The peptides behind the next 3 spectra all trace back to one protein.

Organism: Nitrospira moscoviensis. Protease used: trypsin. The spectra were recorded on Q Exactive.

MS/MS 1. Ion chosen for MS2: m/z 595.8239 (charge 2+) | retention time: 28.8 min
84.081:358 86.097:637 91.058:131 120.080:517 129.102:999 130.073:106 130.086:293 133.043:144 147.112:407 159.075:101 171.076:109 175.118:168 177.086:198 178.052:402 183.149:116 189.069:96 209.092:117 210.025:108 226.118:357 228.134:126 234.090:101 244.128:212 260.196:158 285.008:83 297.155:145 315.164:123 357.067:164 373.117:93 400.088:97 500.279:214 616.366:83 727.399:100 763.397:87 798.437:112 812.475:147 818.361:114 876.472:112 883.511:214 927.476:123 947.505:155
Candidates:
1. DKALM(+15.99)DQIIK, probability 0.99
Peak labels: 147.112 [y1], 260.196 [y2], 616.366 [y5], 763.397 [y6], 876.472 [y7], 947.505 [y8], 244.128 [b2], 315.164 [b3], 818.361 [b7], 129.102 [y1-H2O], 130.086 [y1-NH3], 226.118 [b2-H2O], 297.155 [b3-H2O], 84.081 [immonium K-NH3], 86.097 [immonium L/I]

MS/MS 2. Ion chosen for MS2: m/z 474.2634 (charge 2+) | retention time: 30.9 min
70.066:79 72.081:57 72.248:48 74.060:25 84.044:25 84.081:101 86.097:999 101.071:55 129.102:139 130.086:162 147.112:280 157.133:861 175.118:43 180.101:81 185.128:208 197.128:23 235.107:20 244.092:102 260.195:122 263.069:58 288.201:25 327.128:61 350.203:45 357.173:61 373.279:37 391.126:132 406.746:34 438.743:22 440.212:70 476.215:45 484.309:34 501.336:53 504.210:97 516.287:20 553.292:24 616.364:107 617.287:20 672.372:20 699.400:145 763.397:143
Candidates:
1. ALM(+15.99)DQIIK, probability 0.99
Peak labels: 147.112 [y1], 260.195 [y2], 373.279 [y3], 501.336 [y4], 616.364 [y5], 763.397 [y6], 438.743 [y7++], 185.128 [b2], 129.102 [y1-H2O], 130.086 [y1-NH3], 484.309 [y4-NH3], 699.400 [y6-CH4SO], 406.746 [y7-CH4SO++], 157.133 [a2], 244.092 [internal DQ], 263.069 [internal M(+15.99)D], 357.173 [internal DQI], 391.126 [internal M(+15.99)DQ], 504.210 [internal LM(+15.99)DQ], 84.044 [immonium Q-NH3], 84.081 [immonium K-NH3], 86.097 [immonium L/I], 101.071 [immonium Q]

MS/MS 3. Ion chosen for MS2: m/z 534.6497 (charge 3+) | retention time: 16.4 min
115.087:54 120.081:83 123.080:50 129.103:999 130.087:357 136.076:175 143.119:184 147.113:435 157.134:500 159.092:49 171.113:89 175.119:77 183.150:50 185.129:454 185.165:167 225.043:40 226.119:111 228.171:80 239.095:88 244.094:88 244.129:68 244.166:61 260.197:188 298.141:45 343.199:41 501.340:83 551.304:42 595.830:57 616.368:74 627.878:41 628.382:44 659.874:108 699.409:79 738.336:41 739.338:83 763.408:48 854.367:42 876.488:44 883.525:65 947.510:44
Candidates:
1. LAVKDKALM(+15.99)DQIIK, probability 0.99
Peak labels: 147.113 [y1], 260.197 [y2], 501.340 [y4], 616.368 [y5], 763.408 [y6], 876.488 [y7], 595.830 [y10++], 659.874 [y11++], 185.129 [b2], 551.304 [b10++], 129.103 [y1-H2O], 130.087 [y1-NH3], 699.409 [y6-CH4SO], 883.525 [y8-CH4SO], 627.878 [y11-CH4SO++], 157.134 [a2], 143.119 [internal AV-CO], 171.113 [internal AV], 228.171 [internal VK], 244.094 [internal DQ], 244.129 [internal KD], 343.199 [internal VKD], 628.382 [y11-CH4SO++ isotope]

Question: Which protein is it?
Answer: Uncharacterized protein (NITMOv2_4476, A0A0K2GIT2).

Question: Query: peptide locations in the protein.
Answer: LAVKDKALMDQIIK (132-145), DKALMDQIIK (136-145), ALMDQIIK (138-145).

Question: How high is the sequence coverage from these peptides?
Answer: Of the 169 residues in the protein, the peptides cover 14, or 8%.